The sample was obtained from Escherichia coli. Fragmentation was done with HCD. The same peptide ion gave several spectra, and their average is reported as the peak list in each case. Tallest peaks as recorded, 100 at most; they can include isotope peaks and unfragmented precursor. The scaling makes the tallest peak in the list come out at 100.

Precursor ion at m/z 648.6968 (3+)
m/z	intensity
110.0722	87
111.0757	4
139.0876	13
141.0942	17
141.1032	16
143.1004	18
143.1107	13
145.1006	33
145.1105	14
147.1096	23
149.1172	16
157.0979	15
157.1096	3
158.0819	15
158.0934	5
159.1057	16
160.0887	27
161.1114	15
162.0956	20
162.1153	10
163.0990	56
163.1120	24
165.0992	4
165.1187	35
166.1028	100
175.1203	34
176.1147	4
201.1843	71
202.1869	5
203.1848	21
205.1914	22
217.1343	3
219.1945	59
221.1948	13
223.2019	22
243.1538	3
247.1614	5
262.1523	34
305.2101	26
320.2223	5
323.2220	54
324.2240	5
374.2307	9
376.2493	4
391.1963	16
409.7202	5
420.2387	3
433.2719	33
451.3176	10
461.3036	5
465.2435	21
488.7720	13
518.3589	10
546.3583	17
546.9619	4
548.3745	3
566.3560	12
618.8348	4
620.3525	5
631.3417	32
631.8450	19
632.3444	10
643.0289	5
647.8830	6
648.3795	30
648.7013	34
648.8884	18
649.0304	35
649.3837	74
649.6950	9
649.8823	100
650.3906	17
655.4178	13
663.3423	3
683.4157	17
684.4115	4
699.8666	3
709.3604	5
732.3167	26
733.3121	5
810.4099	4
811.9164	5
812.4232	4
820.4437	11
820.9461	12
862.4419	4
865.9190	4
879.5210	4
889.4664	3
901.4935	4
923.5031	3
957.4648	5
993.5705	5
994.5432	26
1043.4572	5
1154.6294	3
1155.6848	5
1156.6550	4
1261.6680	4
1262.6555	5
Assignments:
- y1 +R, 175.1203
- y2 +S, 262.1523
- y3 +E, 391.1963
- y6 +PED, 732.3167
- y8 +PK[+304.2054], 1261.6680
- y8++, 631.3417
- y9++ +H, 699.8666
- b1 +[+304.2054]-Q, 433.2719
- b2 +L, 546.3583
- b3 +H, 683.4157
- b6++ +PK[+304.2054]P, 655.4178
- y1-H2O, 157.1096
- y1-NH3, 158.0934
- a2, 518.3589
- precursor-NH3+++, 643.0289
- precursor+++, 648.7013
- imm. H, 110.0722
- tag ion, 305.2101
- imm. H isotope, 111.0757
- y8++ isotope, 631.8450
- y8++ 2nd isotope, 632.3444
- precursor+++ isotope, 649.0304
- b3 isotope, 684.4115
- y6 isotope, 733.3121
- y8 isotope, 1262.6555
Candidate peptides: {"[+304.2054]-QLHPK[+304.2054]PEDESR": "almost certain"}
PTMs: an iTRAQ 8-plex tag on the N-terminus and an iTRAQ 8-plex tag on K5; Share of listed intensity explained: 28%; Bond coverage: 8 of 10; Taxon: Escherichia coli; Order not fixed by the main ion series: P4-K5, E7-D8